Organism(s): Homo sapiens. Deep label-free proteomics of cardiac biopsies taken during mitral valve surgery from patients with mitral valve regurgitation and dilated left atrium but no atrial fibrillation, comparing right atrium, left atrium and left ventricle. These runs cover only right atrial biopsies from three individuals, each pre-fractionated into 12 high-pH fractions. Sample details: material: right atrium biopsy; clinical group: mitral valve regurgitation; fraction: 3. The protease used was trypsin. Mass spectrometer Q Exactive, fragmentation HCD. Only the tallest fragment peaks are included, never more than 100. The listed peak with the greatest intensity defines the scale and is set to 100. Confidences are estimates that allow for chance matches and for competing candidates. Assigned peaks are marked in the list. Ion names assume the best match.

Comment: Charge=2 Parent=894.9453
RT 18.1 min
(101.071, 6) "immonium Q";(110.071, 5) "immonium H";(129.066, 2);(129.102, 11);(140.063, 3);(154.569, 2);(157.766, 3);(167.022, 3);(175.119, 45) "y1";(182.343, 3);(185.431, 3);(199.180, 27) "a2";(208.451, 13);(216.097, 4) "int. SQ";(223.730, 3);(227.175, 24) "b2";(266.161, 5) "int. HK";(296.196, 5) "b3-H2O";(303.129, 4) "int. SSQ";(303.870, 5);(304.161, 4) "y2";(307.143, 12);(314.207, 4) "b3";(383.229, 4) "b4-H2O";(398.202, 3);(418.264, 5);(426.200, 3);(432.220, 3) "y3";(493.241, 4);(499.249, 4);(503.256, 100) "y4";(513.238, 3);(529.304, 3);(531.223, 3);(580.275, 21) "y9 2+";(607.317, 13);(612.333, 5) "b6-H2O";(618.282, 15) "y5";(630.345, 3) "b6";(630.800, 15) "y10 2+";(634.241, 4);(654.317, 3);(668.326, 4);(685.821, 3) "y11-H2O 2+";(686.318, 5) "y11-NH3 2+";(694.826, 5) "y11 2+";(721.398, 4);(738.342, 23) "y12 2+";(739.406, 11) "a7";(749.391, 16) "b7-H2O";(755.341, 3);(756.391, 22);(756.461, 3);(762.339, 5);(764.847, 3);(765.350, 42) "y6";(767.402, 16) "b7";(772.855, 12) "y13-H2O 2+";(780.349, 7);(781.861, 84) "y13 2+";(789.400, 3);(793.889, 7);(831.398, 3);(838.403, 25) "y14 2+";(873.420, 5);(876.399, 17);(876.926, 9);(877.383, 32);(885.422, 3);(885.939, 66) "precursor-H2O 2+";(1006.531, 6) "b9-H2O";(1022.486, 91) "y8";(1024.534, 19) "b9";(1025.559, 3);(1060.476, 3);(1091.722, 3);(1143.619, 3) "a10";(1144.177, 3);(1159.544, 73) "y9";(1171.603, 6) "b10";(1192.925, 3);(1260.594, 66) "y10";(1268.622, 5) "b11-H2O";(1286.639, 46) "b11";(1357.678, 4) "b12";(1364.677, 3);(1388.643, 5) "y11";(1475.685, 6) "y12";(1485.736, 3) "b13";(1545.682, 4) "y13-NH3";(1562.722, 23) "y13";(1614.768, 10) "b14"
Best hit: LLSSQTHKEFDAQER
How sure: confident
Calculated mass: 1787.8802 Da | Precursor mass error: -2.3 ppm | Bonds covered: 13 of 14 | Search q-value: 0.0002 | Source protein: Isoform 6 of Titin (TTN, Q8WZ42-6) | Protein positions: 4534-4548 | Order taken from the database: K8-E9